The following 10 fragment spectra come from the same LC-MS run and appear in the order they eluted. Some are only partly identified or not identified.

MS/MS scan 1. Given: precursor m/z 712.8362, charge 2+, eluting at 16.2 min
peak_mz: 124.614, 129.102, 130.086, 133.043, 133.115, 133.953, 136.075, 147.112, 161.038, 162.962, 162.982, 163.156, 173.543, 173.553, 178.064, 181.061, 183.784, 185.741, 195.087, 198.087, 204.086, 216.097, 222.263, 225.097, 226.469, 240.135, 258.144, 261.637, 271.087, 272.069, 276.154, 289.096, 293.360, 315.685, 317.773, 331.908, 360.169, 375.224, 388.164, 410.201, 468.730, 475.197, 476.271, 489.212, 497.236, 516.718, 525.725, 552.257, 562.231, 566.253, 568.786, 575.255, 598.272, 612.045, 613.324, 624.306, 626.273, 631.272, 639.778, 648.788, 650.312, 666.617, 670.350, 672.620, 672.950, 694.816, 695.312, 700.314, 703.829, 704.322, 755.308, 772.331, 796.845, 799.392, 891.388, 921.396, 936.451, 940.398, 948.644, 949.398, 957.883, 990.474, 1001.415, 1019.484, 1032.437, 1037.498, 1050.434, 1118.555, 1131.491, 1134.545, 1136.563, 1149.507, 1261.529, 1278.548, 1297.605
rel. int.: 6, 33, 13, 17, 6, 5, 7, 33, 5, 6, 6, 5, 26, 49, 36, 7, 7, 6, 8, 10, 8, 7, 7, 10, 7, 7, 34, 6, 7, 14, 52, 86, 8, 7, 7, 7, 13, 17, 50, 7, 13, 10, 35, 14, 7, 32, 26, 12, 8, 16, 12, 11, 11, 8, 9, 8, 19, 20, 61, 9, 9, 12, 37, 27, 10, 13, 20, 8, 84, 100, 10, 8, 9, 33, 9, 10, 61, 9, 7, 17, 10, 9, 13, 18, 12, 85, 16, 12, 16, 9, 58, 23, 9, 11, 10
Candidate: C[Carbamidomethyl]QVTHEGHTVEK (prob. 90%)
Order not shown by the fragments: C1-Q2
Peak labels:
147.112: y1
276.154: y2
375.224: y3
476.271: y4
613.324: y5
670.350: y6
799.392: y7
936.451: y8
468.730: y8 2+
1037.498: y9
1136.563: y10
568.786: y10 2+
289.096: b2
388.164: b3
489.212: b4
626.273: b5
755.308: b6
949.398: b8
475.197: b8 2+
1050.434: b9
525.725: b9 2+
1149.507: b10
575.255: b10 2+
1278.548: b11
639.778: b11 2+
129.102: y1-H2O
130.086: y1-NH3
258.144: y2-H2O
1019.484: y9-H2O
1118.555: y10-H2O
624.306: y11-NH3 2+
271.087: b2-H2O
272.069: b2-NH3
1032.437: b9-H2O
516.718: b9-H2O 2+
1131.491: b10-H2O
566.253: b10-H2O 2+
1261.529: b11-NH3
133.043: a1
360.169: a3
598.272: a5
921.396: a8
703.829: p-H2O 2+
704.322: p-NH3 2+
195.087: internal GH

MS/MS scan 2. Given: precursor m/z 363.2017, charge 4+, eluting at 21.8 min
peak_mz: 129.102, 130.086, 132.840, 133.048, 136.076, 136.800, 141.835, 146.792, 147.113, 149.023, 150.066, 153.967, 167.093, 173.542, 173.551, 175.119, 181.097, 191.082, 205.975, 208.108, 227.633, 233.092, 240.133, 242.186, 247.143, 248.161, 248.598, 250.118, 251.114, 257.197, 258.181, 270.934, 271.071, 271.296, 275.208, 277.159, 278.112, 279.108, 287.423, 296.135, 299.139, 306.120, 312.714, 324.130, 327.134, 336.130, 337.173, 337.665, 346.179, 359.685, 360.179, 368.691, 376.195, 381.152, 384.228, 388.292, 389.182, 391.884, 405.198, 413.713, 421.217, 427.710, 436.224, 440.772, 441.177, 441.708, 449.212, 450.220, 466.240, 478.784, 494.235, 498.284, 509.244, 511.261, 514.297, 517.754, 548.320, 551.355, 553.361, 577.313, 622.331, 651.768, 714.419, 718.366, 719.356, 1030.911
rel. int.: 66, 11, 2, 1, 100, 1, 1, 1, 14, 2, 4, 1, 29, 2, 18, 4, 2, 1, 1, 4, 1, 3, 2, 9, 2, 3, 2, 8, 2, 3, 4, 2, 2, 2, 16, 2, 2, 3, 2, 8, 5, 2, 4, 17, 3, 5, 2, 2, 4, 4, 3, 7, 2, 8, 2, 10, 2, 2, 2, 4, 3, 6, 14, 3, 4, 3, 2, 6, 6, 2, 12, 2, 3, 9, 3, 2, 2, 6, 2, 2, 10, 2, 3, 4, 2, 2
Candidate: [Carbamidomethyl]-HEGLKNYYLKK (prob. 50%); alternatively H[Carbamidomethyl]EGLKNYYLKK (prob. 20%); alternatively HE[Carbamidomethyl]GLKNYYLKK (prob. 5%)
Too few site-determining ions to place the modification firmly.
Peak labels (top candidate):
147.113: y1
275.208: y2
388.292: y3
551.355: y4
714.419: y5
478.784: y7 2+
324.130: b2
381.152: b3
191.082: b3 2+
494.235: b4
622.331: b5
368.691: b6 2+
450.220: b7 2+
129.102: y1-H2O
130.086: y1-NH3
257.197: y2-H2O
258.181: y2-NH3
306.120: b2-H2O
718.366: b6-H2O
359.685: b6-H2O 2+
360.179: b6-NH3 2+
441.708: b7-NH3 2+
167.093: a1
296.135: a2
466.240: a4
242.186: internal LK
250.118: internal NY-CO
278.112: internal NY
299.139: internal YY-CO
327.134: internal YY
441.177: internal NYY
136.076: Imm-Y

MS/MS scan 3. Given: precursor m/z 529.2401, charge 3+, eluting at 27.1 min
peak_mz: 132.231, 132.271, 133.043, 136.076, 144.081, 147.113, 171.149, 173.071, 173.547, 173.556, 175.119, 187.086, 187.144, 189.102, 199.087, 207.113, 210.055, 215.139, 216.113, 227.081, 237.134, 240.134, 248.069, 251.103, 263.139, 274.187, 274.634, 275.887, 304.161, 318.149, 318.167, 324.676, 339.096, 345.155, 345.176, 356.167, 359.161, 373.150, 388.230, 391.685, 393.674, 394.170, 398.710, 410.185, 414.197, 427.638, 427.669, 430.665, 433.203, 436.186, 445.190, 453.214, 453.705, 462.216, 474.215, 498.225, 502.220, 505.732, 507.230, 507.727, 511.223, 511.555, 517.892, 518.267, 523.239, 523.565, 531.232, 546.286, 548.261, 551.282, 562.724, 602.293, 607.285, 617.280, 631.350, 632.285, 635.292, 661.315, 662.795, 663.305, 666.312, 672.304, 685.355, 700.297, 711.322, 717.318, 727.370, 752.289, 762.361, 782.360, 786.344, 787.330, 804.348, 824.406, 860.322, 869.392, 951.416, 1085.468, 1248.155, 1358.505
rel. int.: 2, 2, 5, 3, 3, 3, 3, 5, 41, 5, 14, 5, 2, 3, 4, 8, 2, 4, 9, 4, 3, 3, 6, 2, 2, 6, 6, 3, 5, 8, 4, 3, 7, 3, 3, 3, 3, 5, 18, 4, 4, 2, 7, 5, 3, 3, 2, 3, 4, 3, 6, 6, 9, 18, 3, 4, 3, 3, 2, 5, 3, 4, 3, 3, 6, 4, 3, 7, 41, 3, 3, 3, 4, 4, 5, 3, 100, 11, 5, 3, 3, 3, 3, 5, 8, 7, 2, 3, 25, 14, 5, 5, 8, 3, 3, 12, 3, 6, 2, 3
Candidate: [Carbamidomethyl]-WEKTDSFSC[Carbamidomethyl]NVR (prob. 70%)
Peak labels:
175.119: y1
274.187: y2
388.230: y3
548.261: y4
274.634: y4 2+
635.292: y5
318.149: y5 2+
782.360: y6
391.685: y6 2+
869.392: y7
1085.468: y9
607.285: y10 2+
373.150: b2
602.293: b4
717.318: b5
359.161: b5 2+
804.348: b6
951.416: b7
531.232: y4-NH3
617.280: y5-H2O
662.795: y11-H2O 2+
700.297: b5-NH3
786.344: b6-H2O
787.330: b6-NH3
393.674: b6-H2O 2+
394.170: b6-NH3 2+
216.113: a1
345.155: a2
523.239: p-H2O 3+
523.565: p-NH3 3+
248.069: internal SC[Carbamidomethyl]
345.176: internal KTD
474.215: internal EKTD
133.043: Imm-C(cam)

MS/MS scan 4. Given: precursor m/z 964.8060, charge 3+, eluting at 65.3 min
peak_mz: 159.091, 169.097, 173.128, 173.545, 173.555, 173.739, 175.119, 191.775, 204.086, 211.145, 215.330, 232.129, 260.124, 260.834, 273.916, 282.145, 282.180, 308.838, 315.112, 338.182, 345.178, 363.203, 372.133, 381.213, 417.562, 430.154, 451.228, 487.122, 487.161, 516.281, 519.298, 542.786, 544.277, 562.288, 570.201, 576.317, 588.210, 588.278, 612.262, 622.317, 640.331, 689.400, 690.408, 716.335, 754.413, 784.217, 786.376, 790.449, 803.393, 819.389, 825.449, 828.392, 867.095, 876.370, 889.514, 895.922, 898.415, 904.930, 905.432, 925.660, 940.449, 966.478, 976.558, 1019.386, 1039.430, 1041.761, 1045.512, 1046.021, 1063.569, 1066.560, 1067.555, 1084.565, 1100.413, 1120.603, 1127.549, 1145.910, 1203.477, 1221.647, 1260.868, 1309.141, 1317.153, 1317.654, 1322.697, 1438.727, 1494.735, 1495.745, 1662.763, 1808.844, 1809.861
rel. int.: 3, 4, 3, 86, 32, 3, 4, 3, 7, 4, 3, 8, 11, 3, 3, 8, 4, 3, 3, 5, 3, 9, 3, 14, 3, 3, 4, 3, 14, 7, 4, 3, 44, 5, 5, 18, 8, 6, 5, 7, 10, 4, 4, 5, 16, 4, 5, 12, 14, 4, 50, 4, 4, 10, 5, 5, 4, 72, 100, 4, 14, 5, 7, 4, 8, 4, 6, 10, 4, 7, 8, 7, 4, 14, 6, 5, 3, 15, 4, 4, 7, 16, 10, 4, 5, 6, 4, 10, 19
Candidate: [Carbamidomethyl]-TTPPSVYPLAPGC[Carbamidomethyl]GDTTGSSVTLGC[Carbamidomethyl]LVK (prob. 40%)
Peak labels:
519.298: y4
576.317: y5
689.400: y6
790.449: y7
889.514: y8
976.558: y9
1063.569: y10
1120.603: y11
1221.647: y12
1322.697: y13
1494.735: y15
1808.844: y18
904.930: y18 2+
940.449: y19 2+
1045.512: y21 2+
1317.153: y26 2+
260.124: b2
640.331: b6
803.393: b7
1084.565: b10
819.389: y16-NH3 2+
895.922: y18-H2O 2+
622.317: b6-H2O
1066.560: b10-H2O
232.129: a2
282.145: internal PPS
282.180: internal PLA
315.112: internal PGC[Carbamidomethyl]
372.133: internal PGC[Carbamidomethyl]G
381.213: internal PPSV
487.161: internal PGC[Carbamidomethyl]GD
544.277: internal PPSVY
588.210: internal PGC[Carbamidomethyl]GDT
905.432: y18 2+ isotope
1046.021: y21 2+ isotope
1067.555: b10-H2O isotope
1317.654: y26 2+ isotope
1495.745: y15 isotope
1809.861: y18 isotope

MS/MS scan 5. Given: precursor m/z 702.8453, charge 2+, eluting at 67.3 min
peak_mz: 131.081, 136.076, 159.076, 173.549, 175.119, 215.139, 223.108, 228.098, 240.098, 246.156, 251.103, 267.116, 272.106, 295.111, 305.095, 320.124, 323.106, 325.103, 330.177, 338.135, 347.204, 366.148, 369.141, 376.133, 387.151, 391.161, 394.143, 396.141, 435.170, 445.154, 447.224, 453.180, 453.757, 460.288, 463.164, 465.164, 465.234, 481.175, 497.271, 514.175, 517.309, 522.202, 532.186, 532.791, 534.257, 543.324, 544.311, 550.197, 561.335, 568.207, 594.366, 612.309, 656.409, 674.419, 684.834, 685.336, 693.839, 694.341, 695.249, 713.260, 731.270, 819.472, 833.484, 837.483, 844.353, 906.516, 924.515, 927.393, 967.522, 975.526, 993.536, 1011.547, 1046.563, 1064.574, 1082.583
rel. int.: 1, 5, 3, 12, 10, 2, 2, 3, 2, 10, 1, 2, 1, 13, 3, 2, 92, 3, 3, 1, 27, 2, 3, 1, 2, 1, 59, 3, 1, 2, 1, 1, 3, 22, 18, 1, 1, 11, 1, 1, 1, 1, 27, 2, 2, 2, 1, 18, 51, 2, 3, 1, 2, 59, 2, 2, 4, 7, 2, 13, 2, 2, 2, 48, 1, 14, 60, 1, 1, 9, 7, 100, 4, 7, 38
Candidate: [Formyl]-YMASSYLTLTAR (prob. 85%)
Order not shown by the fragments: Y1-M2
Peak labels:
175.119: y1
246.156: y2
347.204: y3
460.288: y4
561.335: y5
674.419: y6
837.483: y7
924.515: y8
1011.547: y9
1082.583: y10
323.106: b2
394.143: b3
481.175: b4
568.207: b5
731.270: b6
844.353: b7
330.177: y3-NH3
543.324: y5-H2O
544.311: y5-NH3
656.409: y6-H2O
819.472: y7-H2O
453.757: y8-H2O 2+
993.536: y9-H2O
497.271: y9-H2O 2+
1064.574: y10-H2O
532.791: y10-H2O 2+
305.095: b2-H2O
376.133: b3-H2O
463.164: b4-H2O
550.197: b5-H2O
713.260: b6-H2O
927.393: b8-H2O
295.111: a2
366.148: a3
453.180: a4
693.839: p-H2O 2+
131.081: internal AS-CO
159.076: internal AS
215.139: internal LT
223.108: internal SY-CO
251.103: internal SY
320.124: internal SSY-H2O
338.135: internal SSY
465.234: internal SYLT
136.076: Imm-Y
694.341: p-H2O 2+ isotope

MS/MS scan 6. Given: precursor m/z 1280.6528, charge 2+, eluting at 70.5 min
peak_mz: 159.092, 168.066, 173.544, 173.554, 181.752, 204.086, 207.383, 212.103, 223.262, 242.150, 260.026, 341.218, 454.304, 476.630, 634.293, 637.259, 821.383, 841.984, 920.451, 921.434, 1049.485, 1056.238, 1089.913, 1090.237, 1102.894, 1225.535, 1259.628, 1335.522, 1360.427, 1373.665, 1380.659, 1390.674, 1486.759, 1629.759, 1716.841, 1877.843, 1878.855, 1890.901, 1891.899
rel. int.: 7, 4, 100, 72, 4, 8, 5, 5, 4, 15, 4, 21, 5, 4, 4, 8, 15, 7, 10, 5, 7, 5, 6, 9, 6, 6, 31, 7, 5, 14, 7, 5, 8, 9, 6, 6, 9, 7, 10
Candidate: IQVISQSSTELNPIEVAIDEMSR at M+1 (prob. 99%)
From protein: Dedicator of cytokinesis protein 10 (Dock10, Q8BZN6) | Order not shown by the fragments: I1-Q2, S5-Q6, T9-E10, P13-I14, A17-I18, D19-R23
Peak labels:
637.259: y5
821.383: y7
920.451: y8
1049.485: y9
1259.628: y11
1373.665: y12
1486.759: y13
1716.841: y15
1890.901: y17
242.150: b2
341.218: b3
454.304: b4
1891.899: y17 isotope

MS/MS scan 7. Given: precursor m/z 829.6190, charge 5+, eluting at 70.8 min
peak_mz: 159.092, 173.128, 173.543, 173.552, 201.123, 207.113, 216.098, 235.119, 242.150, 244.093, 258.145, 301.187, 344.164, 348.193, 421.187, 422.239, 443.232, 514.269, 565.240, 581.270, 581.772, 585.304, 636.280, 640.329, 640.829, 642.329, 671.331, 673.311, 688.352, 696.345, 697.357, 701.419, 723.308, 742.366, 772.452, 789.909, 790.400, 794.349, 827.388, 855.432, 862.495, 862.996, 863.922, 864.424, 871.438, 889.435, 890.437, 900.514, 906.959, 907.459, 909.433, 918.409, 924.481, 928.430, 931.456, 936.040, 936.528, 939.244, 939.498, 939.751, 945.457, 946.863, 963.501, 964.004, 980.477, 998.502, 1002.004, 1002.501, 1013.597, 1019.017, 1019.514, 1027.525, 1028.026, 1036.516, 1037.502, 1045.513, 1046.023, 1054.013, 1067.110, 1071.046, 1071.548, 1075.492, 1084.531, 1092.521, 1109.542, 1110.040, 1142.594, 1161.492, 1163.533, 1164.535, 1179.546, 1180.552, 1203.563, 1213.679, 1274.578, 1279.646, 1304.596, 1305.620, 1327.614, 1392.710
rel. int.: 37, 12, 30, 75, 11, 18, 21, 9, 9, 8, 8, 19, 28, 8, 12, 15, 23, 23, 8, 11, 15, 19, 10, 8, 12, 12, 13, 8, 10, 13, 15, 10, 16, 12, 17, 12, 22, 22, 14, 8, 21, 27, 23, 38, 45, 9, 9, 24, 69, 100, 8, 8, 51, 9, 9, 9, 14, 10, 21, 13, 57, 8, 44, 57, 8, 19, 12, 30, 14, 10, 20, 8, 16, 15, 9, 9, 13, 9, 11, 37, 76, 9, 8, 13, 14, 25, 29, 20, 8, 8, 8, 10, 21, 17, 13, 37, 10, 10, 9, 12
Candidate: AYPHNLMTFQTKFFYISQLAYWLHAFPELYFQK at M+1 (prob. 99%)
From protein: Translocating chain-associated membrane protein 1 (Tram1, Q91V04) | Order not shown by the fragments: A1-L6, K12-F13, W22-L23, P27-L29, F31-K33
Peak labels:
422.239: y3
585.304: y4
924.481: y7
1071.548: y8
1142.594: y9
1279.646: y10
640.329: y10 2+
789.909: y12 2+
871.438: y13 2+
906.959: y14 2+
963.501: y15 2+
1027.525: y16 2+
1071.046: y17 2+
855.432: y20 3+
696.345: b6
827.388: b7
928.430: b8
1075.492: b9
1203.563: b10
1304.596: b11
790.400: b13 2+
863.922: b14 2+
945.457: b15 2+
1002.004: b16 2+
1045.513: b17 2+
1109.542: b18 2+
258.145: y2-NH3
907.459: y7-NH3
688.352: y11-NH3 2+
1019.017: y16-NH3 2+
1036.516: b17-H2O 2+
207.113: a2
173.128: internal IS-CO
201.123: internal IS
216.098: internal SQ
235.119: internal PH
242.150: internal QL
348.193: internal LAY
421.187: internal AYW
159.092: Imm-W
640.829: y10 2+ isotope
864.424: b14 2+ isotope
964.004: y15 2+ isotope
1002.501: b16 2+ isotope
1019.514: y16-NH3 2+ isotope
1028.026: y16 2+ isotope
1046.023: b17 2+ isotope
1110.040: b18 2+ isotope

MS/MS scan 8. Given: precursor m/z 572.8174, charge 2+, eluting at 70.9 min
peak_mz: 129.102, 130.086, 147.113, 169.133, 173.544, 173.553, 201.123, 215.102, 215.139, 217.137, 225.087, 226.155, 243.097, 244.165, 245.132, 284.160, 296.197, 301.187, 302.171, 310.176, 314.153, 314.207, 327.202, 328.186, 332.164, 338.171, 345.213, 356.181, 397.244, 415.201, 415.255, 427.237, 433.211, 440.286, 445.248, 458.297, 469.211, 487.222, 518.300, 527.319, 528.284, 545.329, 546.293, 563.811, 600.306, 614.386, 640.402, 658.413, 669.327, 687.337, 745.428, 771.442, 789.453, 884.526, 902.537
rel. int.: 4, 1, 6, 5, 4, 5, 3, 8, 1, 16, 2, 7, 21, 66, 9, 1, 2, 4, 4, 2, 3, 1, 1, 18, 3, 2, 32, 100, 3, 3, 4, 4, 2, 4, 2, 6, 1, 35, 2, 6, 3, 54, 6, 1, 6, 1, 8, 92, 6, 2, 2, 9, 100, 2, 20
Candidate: [Formyl]-DVLMISLTPK (prob. 85%)
Order not shown by the fragments: D1-V2
Peak labels:
147.113: y1
244.165: y2
345.213: y3
458.297: y4
545.329: y5
658.413: y6
789.453: y7
902.537: y8
243.097: b2
356.181: b3
487.222: b4
600.306: b5
687.337: b6
129.102: y1-H2O
130.086: y1-NH3
226.155: y2-H2O
327.202: y3-H2O
440.286: y4-H2O
527.319: y5-H2O
640.402: y6-H2O
771.442: y7-H2O
884.526: y8-H2O
225.087: b2-H2O
338.171: b3-H2O
469.211: b4-H2O
669.327: b6-H2O
215.102: a2
328.186: a3
563.811: p-H2O 2+
201.123: internal IS
215.139: internal LT
217.137: internal LM-CO
245.132: internal LM
284.160: internal SLT-H2O
296.197: internal ISL-H2O
302.171: internal SLT
314.153: internal MIS-H2O
314.207: internal ISL
332.164: internal MIS
415.255: internal ISLT
445.248: internal LMIS

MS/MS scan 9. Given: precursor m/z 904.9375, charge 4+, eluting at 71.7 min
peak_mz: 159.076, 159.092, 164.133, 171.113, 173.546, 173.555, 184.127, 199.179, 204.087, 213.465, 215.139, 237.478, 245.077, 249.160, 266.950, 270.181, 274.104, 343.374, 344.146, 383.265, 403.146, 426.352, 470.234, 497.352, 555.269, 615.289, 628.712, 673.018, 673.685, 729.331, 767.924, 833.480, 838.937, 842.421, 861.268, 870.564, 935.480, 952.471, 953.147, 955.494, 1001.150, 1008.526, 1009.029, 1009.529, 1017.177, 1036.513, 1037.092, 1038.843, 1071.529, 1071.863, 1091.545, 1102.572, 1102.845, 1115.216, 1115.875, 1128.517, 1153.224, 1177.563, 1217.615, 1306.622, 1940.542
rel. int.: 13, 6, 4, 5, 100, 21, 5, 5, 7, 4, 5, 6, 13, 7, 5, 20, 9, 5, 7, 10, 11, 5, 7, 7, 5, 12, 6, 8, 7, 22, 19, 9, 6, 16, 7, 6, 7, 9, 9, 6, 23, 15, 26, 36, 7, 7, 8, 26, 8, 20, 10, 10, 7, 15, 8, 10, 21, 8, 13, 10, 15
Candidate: SADEVLFSGVKEVDDFFEQEKNFLINYYNR at M+1 (prob. 85%)
From protein: Sorting nexin-5 (Snx5, Q9D8U8) | Order not shown by the fragments: S1-A2, F7-E12, V13-N22, Y27-R30
Peak labels:
729.331: y5
842.421: y6
955.494: y7
1102.572: y8
1177.563: y18 2+
1038.843: y25 3+
1071.863: y26 3+
1153.224: y28 3+
159.076: b2
274.104: b3
403.146: b4
615.289: b6
1001.150: b26 3+
344.146: internal DEV

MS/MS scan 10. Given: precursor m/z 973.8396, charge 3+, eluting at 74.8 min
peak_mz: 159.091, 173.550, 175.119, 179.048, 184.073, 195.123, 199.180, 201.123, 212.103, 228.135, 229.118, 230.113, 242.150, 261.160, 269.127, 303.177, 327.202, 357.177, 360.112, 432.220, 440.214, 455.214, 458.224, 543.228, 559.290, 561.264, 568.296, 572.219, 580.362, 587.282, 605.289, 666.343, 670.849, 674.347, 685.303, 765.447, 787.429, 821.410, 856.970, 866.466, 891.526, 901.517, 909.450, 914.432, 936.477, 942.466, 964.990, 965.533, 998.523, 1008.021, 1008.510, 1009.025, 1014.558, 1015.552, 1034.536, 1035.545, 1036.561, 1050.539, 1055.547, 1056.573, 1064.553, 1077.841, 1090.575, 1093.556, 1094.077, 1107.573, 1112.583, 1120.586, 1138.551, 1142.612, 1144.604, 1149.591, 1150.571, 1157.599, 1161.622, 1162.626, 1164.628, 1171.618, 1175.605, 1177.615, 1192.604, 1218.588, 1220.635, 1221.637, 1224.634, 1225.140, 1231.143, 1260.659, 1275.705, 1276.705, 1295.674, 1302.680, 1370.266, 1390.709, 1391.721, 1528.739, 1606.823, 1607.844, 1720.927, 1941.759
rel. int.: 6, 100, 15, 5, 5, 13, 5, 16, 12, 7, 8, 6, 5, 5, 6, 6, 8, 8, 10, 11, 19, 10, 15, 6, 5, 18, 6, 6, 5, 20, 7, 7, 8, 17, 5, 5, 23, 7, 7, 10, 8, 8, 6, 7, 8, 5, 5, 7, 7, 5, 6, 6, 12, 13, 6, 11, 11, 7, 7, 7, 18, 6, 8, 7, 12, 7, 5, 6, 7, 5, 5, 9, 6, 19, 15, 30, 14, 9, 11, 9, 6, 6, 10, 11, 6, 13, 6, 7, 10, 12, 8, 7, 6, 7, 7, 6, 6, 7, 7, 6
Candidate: DIQTFPN[Deamidated]GPTQLAEMIFNLLLEEQR at M+1 (prob. 55%); alternatively DIQTFPNGPTQLAEMIFNLLLEEQR at M+2 (prob. 20%); alternatively DIQTFPNGPTQLAEMIFN[Deamidated]LLLEEQR at M+1 (prob. 10%)
A deamidated peptide is hard to tell from a heavier isotope of the unmodified one.
From protein: Signal transducer and activator of transcription (Stat2, Q3UDU1)
Peak labels (top candidate):
175.119: y1
303.177: y2
432.220: y3
561.264: y4
674.347: y5
787.429: y6
1014.558: y8
1161.622: y9
1157.599: y20 2+
229.118: b2
357.177: b3
458.224: b4
605.289: b5
1144.604: y9-NH3
440.214: b4-H2O
587.282: b5-H2O
201.123: a2
1162.626: y9 isotope

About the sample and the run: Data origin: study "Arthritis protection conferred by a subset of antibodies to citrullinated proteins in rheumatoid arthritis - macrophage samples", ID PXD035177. The sample material stems from Mus musculus. Recorded for this sample: material: macrophage protein extract; treatment: LPS stimulation overnight; dose: 500 ng/ml LPS; extract: immunoprecipitation with biotinylated monoclonal antibody. The peptides come from proteins digested with trypsin. Spectra were acquired by HCD fragmentation; the instrument was Orbitrap Fusion Lumos.